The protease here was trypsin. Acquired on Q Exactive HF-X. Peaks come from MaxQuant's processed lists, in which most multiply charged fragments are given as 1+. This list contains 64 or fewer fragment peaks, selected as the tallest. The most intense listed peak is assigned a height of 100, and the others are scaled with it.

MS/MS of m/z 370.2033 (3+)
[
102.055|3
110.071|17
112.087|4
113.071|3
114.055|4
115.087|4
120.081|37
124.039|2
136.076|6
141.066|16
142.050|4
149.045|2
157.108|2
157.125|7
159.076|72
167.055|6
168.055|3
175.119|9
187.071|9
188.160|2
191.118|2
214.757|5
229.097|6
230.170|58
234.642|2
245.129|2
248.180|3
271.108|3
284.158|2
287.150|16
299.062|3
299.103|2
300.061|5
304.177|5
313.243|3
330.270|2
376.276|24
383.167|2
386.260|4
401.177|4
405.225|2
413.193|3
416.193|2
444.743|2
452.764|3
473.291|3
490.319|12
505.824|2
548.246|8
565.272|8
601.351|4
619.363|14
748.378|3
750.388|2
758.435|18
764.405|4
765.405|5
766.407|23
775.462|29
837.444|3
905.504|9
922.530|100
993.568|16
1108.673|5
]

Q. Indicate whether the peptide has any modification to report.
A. The answer is yes: a TMT 6/10/11-plex tag on K7.

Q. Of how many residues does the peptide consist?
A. It contains 7 residues.

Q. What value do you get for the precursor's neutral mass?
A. By the relation M = (m/z − 1.00728) × 3, M is 1107.588 Da.

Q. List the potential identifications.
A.
1) DAFRENK[+229.1629]	0.99

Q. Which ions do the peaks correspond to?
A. 376.276: y1 +K[+229.1629], 490.319: y2 +N, 619.363: y3 +E, 775.462: y4 +R, 922.530: y5 +F, 993.568: y6 +A, 187.071: b2 +DA, 473.291: y2-NH3, 601.351: y3-H2O, 758.435: y4-NH3, 905.504: y5-NH3, 452.764: y5-H2O++, 159.076: a2, 304.177: internal FR, 102.055: Imm-E, 112.087: Imm-R-NH3, 120.081: Imm-F, 230.170: intact tag

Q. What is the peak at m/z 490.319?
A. m/z 490.319 is due to y2, that is, the last 2 residues (NK), charge 1+.

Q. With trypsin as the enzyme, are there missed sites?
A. 1 missed, following R4.

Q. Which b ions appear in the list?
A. b2.